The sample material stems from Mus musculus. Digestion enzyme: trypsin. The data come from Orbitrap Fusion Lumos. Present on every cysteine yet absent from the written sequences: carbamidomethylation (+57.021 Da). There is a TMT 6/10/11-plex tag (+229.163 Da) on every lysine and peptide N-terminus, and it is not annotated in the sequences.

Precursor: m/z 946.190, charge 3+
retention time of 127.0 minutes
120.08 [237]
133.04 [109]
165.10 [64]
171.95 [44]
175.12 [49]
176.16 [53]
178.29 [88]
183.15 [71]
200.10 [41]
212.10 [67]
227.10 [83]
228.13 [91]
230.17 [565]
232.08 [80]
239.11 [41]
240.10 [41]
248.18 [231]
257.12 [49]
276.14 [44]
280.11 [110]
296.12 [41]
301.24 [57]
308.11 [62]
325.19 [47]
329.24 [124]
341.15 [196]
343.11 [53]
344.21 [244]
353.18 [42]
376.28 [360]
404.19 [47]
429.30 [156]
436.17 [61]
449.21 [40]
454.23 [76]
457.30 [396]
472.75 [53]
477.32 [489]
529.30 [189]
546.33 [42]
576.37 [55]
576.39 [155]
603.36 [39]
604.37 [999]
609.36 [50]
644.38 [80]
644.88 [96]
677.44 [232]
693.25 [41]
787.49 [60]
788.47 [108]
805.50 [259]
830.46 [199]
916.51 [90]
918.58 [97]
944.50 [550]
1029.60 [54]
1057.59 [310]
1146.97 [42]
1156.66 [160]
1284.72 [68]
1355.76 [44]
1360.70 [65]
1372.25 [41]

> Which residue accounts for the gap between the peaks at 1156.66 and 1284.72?
The separation is 128.06, consistent with glutamine (Q) at residue mass 128.06.

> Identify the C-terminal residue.
Lysine, written K.

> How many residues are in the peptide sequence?
It has 20 residues.

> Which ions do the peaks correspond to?
120.08 → F immonium
133.04 → C(cam) immonium
200.10 → internal QA
227.10 → internal PE
228.13 → internal NL
230.17 → tag ion
232.08 → internal AC
257.12 → internal QQ
276.14 → internal FQ
280.11 → internal CF-CO
308.11 → internal CF
341.15 → internal PEN
344.21 → b1
376.28 → y1
404.19 → internal FQQ
429.30 → a2
436.17 → internal CFQ
454.23 → internal PENL
457.30 → b2
477.32 → y2
576.37 → a3
576.39 → y3
604.37 → b3
677.44 → y4
787.49 → y5-H2O
788.47 → y5-NH3
805.50 → y5
830.46 → b5
916.51 → a6
918.58 → y6
944.50 → b6
1029.60 → a7
1057.59 → b7
1156.66 → b8
1284.72 → b9
1355.76 → b10

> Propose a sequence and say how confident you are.
NLFPENLVQACFQQIQTVTK (confidence 99%)

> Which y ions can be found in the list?
y1, y2, y3, y4, y5 and y6.

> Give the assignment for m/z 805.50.
m/z 805.50 represents y5, namely the last 5 residues (QTVTK), charge 1+.

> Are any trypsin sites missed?
Missed sites: 0.